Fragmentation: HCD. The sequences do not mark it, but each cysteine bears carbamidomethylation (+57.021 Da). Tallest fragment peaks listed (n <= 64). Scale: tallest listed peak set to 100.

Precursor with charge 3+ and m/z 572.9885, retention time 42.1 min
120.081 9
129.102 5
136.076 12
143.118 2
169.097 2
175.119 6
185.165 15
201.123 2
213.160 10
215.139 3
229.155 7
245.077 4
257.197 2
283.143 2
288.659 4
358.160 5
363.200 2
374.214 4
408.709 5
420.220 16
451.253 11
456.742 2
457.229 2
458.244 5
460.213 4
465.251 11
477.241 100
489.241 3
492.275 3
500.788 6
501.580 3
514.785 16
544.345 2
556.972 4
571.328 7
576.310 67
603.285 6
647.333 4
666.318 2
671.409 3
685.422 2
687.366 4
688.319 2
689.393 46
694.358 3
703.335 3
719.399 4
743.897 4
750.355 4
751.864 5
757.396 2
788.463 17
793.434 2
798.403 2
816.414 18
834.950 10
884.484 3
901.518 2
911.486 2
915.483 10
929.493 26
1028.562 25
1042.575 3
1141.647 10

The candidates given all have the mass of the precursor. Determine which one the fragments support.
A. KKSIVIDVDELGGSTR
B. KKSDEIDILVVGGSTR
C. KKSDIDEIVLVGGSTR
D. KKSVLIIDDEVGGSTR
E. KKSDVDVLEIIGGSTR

Candidate C.

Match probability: 0.99
Ions assigned: {"129.102": "b2 2+", "175.119": "y1", "185.165": "int. IV-CO", "213.160": "int. IV", "245.077": "int. DE", "257.197": "b2", "288.659": "y6 2+", "358.160": "int. IDE", "363.200": "y3", "408.709": "b7 2+", "420.220": "y4", "456.742": "b8-NH3 2+", "457.229": "int. DEIV", "460.213": "y5-NH3", "465.251": "b8 2+", "477.241": "y5", "514.785": "b9 2+", "571.328": "b10 2+", "576.310": "y6", "687.366": "b6", "689.393": "y7", "788.463": "y8", "798.403": "b7-H2O", "816.414": "b7", "911.486": "b8-H2O", "929.493": "b8", "1028.562": "b9", "1141.647": "b10"}